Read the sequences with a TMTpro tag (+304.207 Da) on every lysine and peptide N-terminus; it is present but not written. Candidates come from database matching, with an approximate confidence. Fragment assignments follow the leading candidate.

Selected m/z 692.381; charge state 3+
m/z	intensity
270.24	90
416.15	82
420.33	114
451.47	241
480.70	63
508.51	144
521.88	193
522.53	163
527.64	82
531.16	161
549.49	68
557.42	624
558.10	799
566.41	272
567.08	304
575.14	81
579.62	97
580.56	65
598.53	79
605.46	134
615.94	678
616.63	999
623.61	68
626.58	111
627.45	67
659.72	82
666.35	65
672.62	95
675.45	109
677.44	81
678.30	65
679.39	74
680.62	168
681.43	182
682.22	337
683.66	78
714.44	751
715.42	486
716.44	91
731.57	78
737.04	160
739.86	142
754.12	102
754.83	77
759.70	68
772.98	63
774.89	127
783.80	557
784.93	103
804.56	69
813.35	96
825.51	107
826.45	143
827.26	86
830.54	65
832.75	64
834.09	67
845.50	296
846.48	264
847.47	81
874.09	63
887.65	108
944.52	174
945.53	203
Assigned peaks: 714.44 is y5, 845.50 is y6 +M, 944.52 is y7 +V, 508.51 is y8^2 +A, 623.61 is y10^2 +ET, 772.98 is y13^2 +EAV, 731.57 is b4, 830.54 is b5 +V, 531.16 is b7^2 +ET, 566.41 is b8^2 +A, 615.94 is b9^2 +V, 681.43 is b10^2 +M, 521.88 is b7-H2O^2, 557.42 is b8-H2O^2, 672.62 is b10-H2O^2 or y11^2
Peptide: LIEAVETAVMPQWQR, probability 90%
Modified residues: only the fixed ones
Chemical formula: C87[13C]7H152N22[15N]2O26S
Theoretical neutral mass: 2074.1206 Da
Intensity explained: 33%
Backbone bonds with an ion: 7 of 14
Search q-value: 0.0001
Source protein: Alanine--tRNA ligase, mitochondrial (AARS2, Q5JTZ9)
Organism: Homo sapiens
Precursor neutral mass: 2074.121 Da

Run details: The sample under study is from Homo sapiens. Sample conditions: strain: HEK293T; material: cultured cells; extract: AHA-labelled newly synthesized proteins, streptavidin enrichment. Enzyme: trypsin. MS2 spectra: CID, acquired on Orbitrap Fusion Lumos. Fragment masses are of low resolution, good to about 0.5 m/z.